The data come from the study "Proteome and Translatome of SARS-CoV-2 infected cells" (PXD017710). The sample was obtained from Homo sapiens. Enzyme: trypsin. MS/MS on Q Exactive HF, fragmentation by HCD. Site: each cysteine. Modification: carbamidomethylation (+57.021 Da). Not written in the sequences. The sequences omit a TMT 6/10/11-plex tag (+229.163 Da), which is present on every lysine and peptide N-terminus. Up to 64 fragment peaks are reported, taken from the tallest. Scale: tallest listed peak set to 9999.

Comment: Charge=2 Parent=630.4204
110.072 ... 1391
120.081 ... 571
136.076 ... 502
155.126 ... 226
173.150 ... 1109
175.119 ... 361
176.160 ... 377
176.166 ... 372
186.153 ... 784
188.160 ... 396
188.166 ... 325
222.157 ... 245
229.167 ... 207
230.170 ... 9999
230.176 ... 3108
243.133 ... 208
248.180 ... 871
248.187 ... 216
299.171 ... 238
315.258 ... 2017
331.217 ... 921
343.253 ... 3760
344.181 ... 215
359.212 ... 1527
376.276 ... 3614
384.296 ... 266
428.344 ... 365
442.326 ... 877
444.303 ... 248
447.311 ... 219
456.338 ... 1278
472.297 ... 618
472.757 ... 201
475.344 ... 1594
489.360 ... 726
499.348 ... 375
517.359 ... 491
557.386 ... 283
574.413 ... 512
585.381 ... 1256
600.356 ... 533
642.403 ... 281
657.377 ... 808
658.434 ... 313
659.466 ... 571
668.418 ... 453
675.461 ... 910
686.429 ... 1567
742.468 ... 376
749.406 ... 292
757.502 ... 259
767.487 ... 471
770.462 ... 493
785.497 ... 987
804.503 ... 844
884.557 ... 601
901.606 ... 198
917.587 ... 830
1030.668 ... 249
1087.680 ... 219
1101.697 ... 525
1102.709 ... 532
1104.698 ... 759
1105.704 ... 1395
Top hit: LIETVVK 0.99
Elemental formula: C53[13C]8H108N10[15N]2O15; Calculated mass: 1258.8266 Da; Precursor error: -0.3 ppm; Intensity explained: 56%; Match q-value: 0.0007; Observed mass: 1258.826 Da; Residues the ladder does not order: none
Ions assigned: 230.170: intact tag | 343.253: b1+ | 376.276: y1+ | 315.258: a1+ | 475.344: y2+ | 686.429: b4+ | 456.338: b2+ | 585.381: b3+ | 785.497: b5+ | 675.461: y4+ | 804.503: y5+ | 917.587: y6+ | 884.557: b6+ | 574.413: y3+ | 767.487: b5-H2O+ | 668.418: b4-H2O+ | 428.344: a2+ | 658.434: y4-NH3+ | 557.386: a3+ | 757.502: a5+ | 344.181: internal IET